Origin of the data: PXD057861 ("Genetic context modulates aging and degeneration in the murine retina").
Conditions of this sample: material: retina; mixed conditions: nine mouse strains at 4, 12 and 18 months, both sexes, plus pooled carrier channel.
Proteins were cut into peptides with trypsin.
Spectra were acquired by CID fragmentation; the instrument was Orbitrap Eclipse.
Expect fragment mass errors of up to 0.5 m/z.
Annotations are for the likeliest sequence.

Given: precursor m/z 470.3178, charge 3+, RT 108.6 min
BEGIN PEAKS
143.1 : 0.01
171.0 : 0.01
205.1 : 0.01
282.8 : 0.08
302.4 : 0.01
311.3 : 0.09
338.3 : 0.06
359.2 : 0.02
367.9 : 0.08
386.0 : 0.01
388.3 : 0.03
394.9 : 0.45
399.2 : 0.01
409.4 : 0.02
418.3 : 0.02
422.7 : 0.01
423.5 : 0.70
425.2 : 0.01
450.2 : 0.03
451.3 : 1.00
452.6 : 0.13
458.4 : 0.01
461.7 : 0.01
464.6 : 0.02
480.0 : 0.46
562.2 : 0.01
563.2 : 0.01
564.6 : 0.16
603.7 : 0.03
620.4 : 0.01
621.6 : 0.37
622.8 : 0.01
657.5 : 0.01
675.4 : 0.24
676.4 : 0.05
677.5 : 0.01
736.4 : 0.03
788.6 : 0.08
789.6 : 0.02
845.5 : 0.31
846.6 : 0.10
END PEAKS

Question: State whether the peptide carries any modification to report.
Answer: Yes. What should be reported: a TMTpro tag on the N-terminus and a TMTpro tag on K8.

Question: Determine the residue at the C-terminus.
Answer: That is lysine (K).

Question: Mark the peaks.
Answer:
451.3	y(1)
564.6	y(2)
282.8	y(2)^2
621.6	y(3)
311.3	y(3)^2
367.9	y(4)^2
418.3	b(1)
675.4	b(4)
338.3	b(4)^2
788.6	b(5)
394.9	b(5)^2
845.5	b(6)
423.5	b(6)^2
480.0	b(7)^2
676.4	b(4) iso1
789.6	b(5) iso1
846.6	b(6) iso1

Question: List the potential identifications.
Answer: [+304.2071]-LSGLLGLK[+304.2071] 0.99

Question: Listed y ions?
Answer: y1, y2, y3 and y4.

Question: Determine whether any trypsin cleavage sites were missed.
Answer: No missed cleavages.

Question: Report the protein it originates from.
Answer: ADP-ribosylation factor-like protein 6 (Arl6, O88848), residues 7 to 14.

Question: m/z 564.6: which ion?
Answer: m/z 564.6 is identified as y(2), representing the last 2 residues (LK), charge 1+.